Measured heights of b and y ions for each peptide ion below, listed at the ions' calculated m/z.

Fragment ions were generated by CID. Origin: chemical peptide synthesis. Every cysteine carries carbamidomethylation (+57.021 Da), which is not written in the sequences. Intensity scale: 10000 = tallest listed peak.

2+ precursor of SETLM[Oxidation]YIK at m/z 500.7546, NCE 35
    147.113 326 (y1)
    217.082 3606 (b2)
    260.197 189 (y2)
    285.651 6 (y4++)
    318.130 770 (b3)
    342.193 23 (y5++)
    392.717 614 (y6++)
    423.260 812 (y3)
    431.214 195 (b4)
    457.239 136 (y7++)
    570.296 1188 (y4)
    578.249 278 (b5)
    683.380 1580 (y5)
    741.312 273 (b6)
    784.427 10000 (y6)
    854.396 1633 (b7)

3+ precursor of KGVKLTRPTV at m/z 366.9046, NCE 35
    118.086 225 (y1)
    143.100 3 (b3++)
    186.124 13 (b2)
    207.147 37 (b4++)
    219.134 61 (y2)
    263.689 194 (b5++)
    285.192 227 (b3)
    287.171 79 (y5++)
    314.213 33 (b6++)
    316.187 671 (y3)
    343.713 947 (y6++)
    392.264 141 (b7++)
    407.761 475 (y7++)
    413.287 618 (b4)
    457.295 272 (y8++)
    472.288 695 (y4)
    485.806 10000 (y9++)
    491.314 530 (b9++)
    526.371 24 (b5)
    573.336 2158 (y5)
    627.419 7 (b6)
    686.420 556 (y6)
    783.520 1 (b7)
    814.515 47 (y7)

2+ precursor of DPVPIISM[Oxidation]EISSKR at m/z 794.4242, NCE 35
    303.214 64 (y2)
    312.155 547 (b3)
    390.246 198 (y3)
    409.208 183 (b4)
    477.240 552 (y8++)
    477.278 552 (y4)
    522.292 252 (b5)
    533.782 484 (y9++)
    590.324 413 (y10++)
    590.362 413 (y5)
    635.376 373 (b6)
    638.850 10000 (y11++)
    688.384 813 (y12++)
    707.368 12 (b13++)
    719.405 682 (y6)
    722.408 418 (b7)
    736.911 7490 (y13++)
    866.440 153 (y7)
    869.444 136 (b8)
    953.472 1326 (y8)
    998.486 131 (b9)
    1066.556 864 (y9)
    1111.570 274 (b10)
    1179.640 210 (y10)
    1198.602 103 (b11)
    1276.693 2245 (y11)
    1285.634 94 (b12)
    1375.761 71 (y12)
    1413.729 197 (b13)

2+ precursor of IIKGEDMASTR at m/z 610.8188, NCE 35
    175.119 67 (y1)
    227.175 218 (b2)
    271.171 17 (b5++)
    276.167 51 (y2)
    283.142 15 (y5++)
    355.270 250 (b3)
    363.199 180 (y3)
    394.205 48 (b7++)
    405.177 40 (y7++)
    412.292 157 (b4)
    433.687 20 (y8++)
    434.236 251 (y4)
    473.239 4 (b9++)
    497.735 10000 (y9++)
    541.334 317 (b5)
    554.277 1603 (y10++)
    565.276 1389 (y5)
    656.361 842 (b6)
    680.303 618 (y6)
    787.402 116 (b7)
    809.346 450 (y7)
    858.439 157 (b8)
    866.367 5122 (y8)
    945.471 51 (b9)
    994.462 1870 (y9)
    1046.519 98 (b10)
    1107.546 45 (y10)

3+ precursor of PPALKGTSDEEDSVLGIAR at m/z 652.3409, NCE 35
    195.113 44 (b2)
    208.634 4 (y4++)
    246.156 645 (y2)
    254.168 23 (b5++)
    265.176 75 (y5++)
    266.150 296 (b3)
    333.203 283 (b7++)
    358.227 44 (y7++)
    359.240 846 (y3)
    376.719 88 (b8++)
    379.234 914 (b4)
    415.740 89 (y8++)
    416.262 8403 (y4)
    434.232 1438 (b9++)
    480.261 8 (y9++)
    498.753 617 (b10++)
    507.329 608 (b5)
    529.346 10000 (y5)
    563.275 1224 (b11++)
    564.350 872 (b6)
    628.414 2206 (y6)
    645.812 30 (y12++)
    664.304 1183 (b13++)
    665.398 522 (b7)
    696.336 734 (y13++)
    713.838 2184 (b14++)
    715.446 3284 (y7)
    724.847 119 (y14++)
    752.430 804 (b8)
    770.380 2445 (b15++)
    788.894 245 (y15++)
    798.891 601 (b16++)
    830.473 2705 (y8)
    845.436 271 (y16++)
    855.433 541 (b17++)
    867.457 775 (b9)
    880.955 1046 (y17++)
    890.952 105 (b18++)
    929.481 3735 (y18++)
    959.516 939 (y9)
    996.500 439 (b10)
    1088.558 626 (y10)
    1125.542 326 (b11)
    1203.585 70 (y11)
    1240.569 209 (b12)
    1290.617 52 (y12)
    1327.601 71 (b13)
    1391.665 15 (y13)
    1426.670 85 (b14)
    1448.686 92 (y14)
    1596.775 9 (b16)

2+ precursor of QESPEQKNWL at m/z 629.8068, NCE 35
    258.108 9868 (b2)
    318.181 863 (y2)
    345.140 971 (b3)
    409.214 4438 (y6++)
    414.198 324 (b7++)
    432.224 293 (y3)
    442.193 565 (b4)
    457.740 3667 (y7++)
    471.220 6543 (b8++)
    501.256 1891 (y8++)
    560.319 1697 (y4)
    564.259 10000 (b9++)
    565.777 605 (y9++)
    571.236 966 (b5)
    688.378 1089 (y5)
    699.294 751 (b6)
    817.420 91 (y6)
    827.389 345 (b7)
    914.473 2175 (y7)
    941.432 536 (b8)
    1001.505 2371 (y8)
    1127.512 75 (b9)
    1130.548 363 (y9)

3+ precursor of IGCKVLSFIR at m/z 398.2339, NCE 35
    171.113 830 (b2)
    175.119 160 (y1)
    218.139 288 (y3++)
    230.123 33 (b4++)
    261.655 881 (y4++)
    279.657 428 (b5++)
    288.203 1218 (y2)
    318.197 619 (y5++)
    331.143 302 (b3)
    336.199 1943 (b6++)
    367.732 107 (y6++)
    431.779 551 (y7++)
    435.271 1868 (y3)
    453.249 151 (b8++)
    459.238 349 (b4)
    509.791 29 (b9++)
    511.794 3862 (y8++)
    522.303 5615 (y4)
    540.305 10000 (y9++)
    558.307 1405 (b5)
    635.388 1036 (y5)
    671.391 564 (b6)
    734.456 301 (y6)
    758.423 157 (b7)
    862.551 38 (y7)
    905.491 33 (b8)
    1018.575 2 (b9)

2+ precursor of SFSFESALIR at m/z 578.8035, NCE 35
    175.119 424 (y1)
    235.108 2322 (b2)
    280.182 22 (y5++)
    288.203 1471 (y2)
    322.140 872 (b3)
    344.703 8 (y6++)
    401.287 3145 (y3)
    418.237 60 (y7++)
    461.753 1302 (y8++)
    469.208 287 (b4)
    472.324 2617 (y4)
    535.287 455 (y9++)
    559.356 5420 (y5)
    598.251 1056 (b5)
    685.283 898 (b6)
    688.399 3767 (y6)
    756.320 1069 (b7)
    835.467 2810 (y7)
    869.404 864 (b8)
    922.499 10000 (y8)
    982.488 1094 (b9)
    1069.568 13 (y9)

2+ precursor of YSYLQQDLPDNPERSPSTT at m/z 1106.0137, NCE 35
    308.145 5 (y3)
    405.198 826 (y4)
    414.166 115 (b3)
    492.230 649 (y5)
    527.250 188 (b4)
    552.252 17 (y10++)
    600.778 39 (y11++)
    648.331 1326 (y6)
    655.309 357 (b5)
    657.320 34 (y12++)
    777.374 161 (y7)
    783.367 330 (b6)
    842.892 381 (y15++)
    874.427 4021 (y8)
    898.394 1168 (b7)
    899.434 1322 (y16++)
    903.918 139 (b15++)
    980.966 647 (y17++)
    988.469 2230 (y9)
    995.961 779 (b17++)
    1011.478 2957 (b8)
    1024.482 328 (y18++)
    1108.531 10 (b9)
    1200.549 10000 (y11)
    1223.558 642 (b10)
    1313.633 1887 (y12)
    1337.601 1340 (b11)
    1428.660 1138 (y13)
    1434.654 57 (b12)
    1556.719 1010 (y14)
    1563.696 469 (b13)
    1684.777 376 (y15)
    1719.797 1091 (b14)
    1797.861 46 (y16)
    1806.829 1776 (b15)
    1903.882 2 (b16)
    1960.925 8 (y17)
    1990.914 12 (b17)

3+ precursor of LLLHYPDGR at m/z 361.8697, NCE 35
    116.574 5 (y2++)
    174.087 3 (y3++)
    175.119 83 (y1)
    222.614 240 (y4++)
    227.175 1110 (b2)
    232.140 441 (y2)
    239.163 24 (b4++)
    304.145 283 (y5++)
    320.694 225 (b5++)
    340.259 130 (b3)
    347.167 140 (y3)
    369.221 24 (b6++)
    372.675 344 (y6++)
    426.734 80 (b7++)
    429.217 10000 (y7++)
    444.220 485 (y4)
    455.245 14 (b8++)
    477.318 185 (b4)
    485.759 1644 (y8++)
    607.283 412 (y5)
    640.382 71 (b5)
    737.434 1 (b6)
    744.342 9 (y6)

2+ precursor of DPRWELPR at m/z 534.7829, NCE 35
    175.119 1024 (y1)
    213.087 116 (b2)
    272.172 1583 (y2)
    278.137 69 (b4++)
    350.692 81 (y5++)
    369.188 374 (b3)
    385.256 10000 (y3)
    399.201 334 (b6++)
    428.743 2253 (y6++)
    447.727 487 (b7++)
    514.298 948 (y4)
    555.267 309 (b4)
    684.310 3584 (b5)
    700.378 2505 (y5)
    797.394 1600 (b6)
    856.479 68 (y6)
    894.447 676 (b7)
    953.532 66 (y7)

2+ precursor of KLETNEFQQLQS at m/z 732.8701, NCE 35
    234.108 560 (y2)
    242.186 520 (b2)
    347.193 400 (y3)
    358.185 62 (b6++)
    371.229 939 (b3)
    472.277 745 (b4)
    475.251 745 (y4)
    495.748 268 (b8++)
    559.777 894 (b9++)
    586.320 710 (b5)
    603.310 1614 (y5)
    616.320 4080 (b10++)
    680.349 10000 (b11++)
    715.362 8701 (b6)
    750.378 1063 (y6)
    862.430 2257 (b7)
    879.421 528 (y7)
    990.489 3386 (b8)
    993.464 561 (y8)
    1094.511 794 (y9)
    1118.548 3806 (b9)
    1223.554 821 (y10)
    1231.632 5361 (b10)
    1336.638 2227 (y11)

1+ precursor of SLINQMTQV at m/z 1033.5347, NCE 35
    314.207 143 (b3)
    347.193 177 (y3)
    428.250 261 (b4)
    478.233 368 (y4)
    556.309 2190 (b5)
    606.292 964 (y5)
    687.349 4495 (b6)
    720.334 2366 (y6)
    788.397 3840 (b7)
    833.419 1448 (y7)
    916.456 10000 (b8)
    946.503 63 (y8)

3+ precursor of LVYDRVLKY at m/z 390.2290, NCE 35
    182.081 834 (y1)
    212.134 101 (y3++)
    213.160 10000 (b2)
    261.668 48 (y4++)
    310.176 282 (y2)
    324.179 127 (b5++)
    339.719 1041 (y5++)
    373.713 429 (b6++)
    376.223 287 (b3)
    397.232 1068 (y6++)
    423.260 165 (y3)
    430.255 22 (b7++)
    491.250 81 (b4)
    494.303 218 (b8++)
    522.329 92 (y4)
    528.298 6812 (y8++)
    647.351 916 (b5)
    678.430 43 (y5)
    746.420 142 (b6)
    793.457 76 (y6)
    859.504 56 (b7)
    956.520 13 (y7)